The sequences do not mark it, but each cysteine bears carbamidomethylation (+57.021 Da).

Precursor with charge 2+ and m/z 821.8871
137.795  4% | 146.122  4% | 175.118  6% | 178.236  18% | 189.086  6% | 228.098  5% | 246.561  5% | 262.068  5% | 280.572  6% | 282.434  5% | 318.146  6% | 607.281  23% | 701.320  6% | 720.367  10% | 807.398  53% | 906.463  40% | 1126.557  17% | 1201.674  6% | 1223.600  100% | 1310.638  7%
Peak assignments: 175.118 [y1]; 189.086 [b2]; 228.098 [b3-H2O]; 318.146 [int PGY]; 607.281 [y7]; 720.367 [y8]; 807.398 [y9]; 906.463 [y10]; 1126.557 [y12]; 1223.600 [y13]; 1310.638 [y14]
Sequence: STGSSPGYVSLSGGSGSR - 99%
Modified residues: none
Calculated mass: 1641.7594 Da
Precursor mass error: +0.1 ppm
From protein: protein kinase C (LOC113491871, A0A7E5V9B5)
Organism: Trichoplusia ni
Residues whose order the peaks leave open: S1-T2, G3-S4, G7-Y8, S12-S17

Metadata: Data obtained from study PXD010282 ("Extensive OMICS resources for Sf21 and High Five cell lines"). Species listed for the study: Spodoptera frugiperda and Trichoplusia ni. Conditions of this sample: strain: High Five; material: cells; extract: tryptic peptides, high pH reversed-phase prefractionated; method: MaxQuant Andromeda peak list, HCD FTMS. Proteolytic enzyme: trypsin. These are deconvoluted peaks, so an ion of higher charge, the precursor included, can appear at its 1+ m/z.